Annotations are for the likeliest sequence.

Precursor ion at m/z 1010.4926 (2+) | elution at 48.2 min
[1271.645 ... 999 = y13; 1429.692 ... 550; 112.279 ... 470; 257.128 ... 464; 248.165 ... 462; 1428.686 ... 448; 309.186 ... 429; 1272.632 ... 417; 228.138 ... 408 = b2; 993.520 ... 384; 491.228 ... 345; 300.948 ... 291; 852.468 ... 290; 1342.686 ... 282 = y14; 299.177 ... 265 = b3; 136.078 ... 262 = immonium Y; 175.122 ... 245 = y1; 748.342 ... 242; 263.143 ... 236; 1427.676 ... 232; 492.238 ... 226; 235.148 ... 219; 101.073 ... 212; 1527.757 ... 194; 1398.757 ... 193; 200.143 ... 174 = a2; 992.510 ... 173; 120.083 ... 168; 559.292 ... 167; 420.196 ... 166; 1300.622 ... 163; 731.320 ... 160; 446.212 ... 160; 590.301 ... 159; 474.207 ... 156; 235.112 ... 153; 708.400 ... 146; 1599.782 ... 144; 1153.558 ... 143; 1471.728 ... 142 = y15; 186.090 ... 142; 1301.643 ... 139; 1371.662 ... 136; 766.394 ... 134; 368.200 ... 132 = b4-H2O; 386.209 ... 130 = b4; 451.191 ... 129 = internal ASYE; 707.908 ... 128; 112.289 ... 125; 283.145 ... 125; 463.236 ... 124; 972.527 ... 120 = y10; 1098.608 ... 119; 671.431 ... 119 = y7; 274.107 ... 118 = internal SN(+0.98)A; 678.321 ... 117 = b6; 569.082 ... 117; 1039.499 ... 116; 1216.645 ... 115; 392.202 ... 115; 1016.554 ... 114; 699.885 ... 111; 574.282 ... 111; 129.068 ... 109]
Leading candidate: NLASYEAPSN(+0.98)ADDGVAAVVR
Confidence in the match: probable
Calculated mass: 2018.9545 Da
Precursor error: +8.0 ppm
Taxon: Brochothrix thermosphacta
Order not fixed by the main ion series: N1-L2, P8-N10, A11-D13, G14-V19

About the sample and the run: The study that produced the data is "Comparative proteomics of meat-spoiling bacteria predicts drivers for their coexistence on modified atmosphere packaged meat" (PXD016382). Experimental condition: material: bacterial cells; medium: meat simulation medium; time: exponential growth phase. Cleavage enzyme: trypsin. The instrument was Q Exactive HF-X, and the fragmentation method was HCD.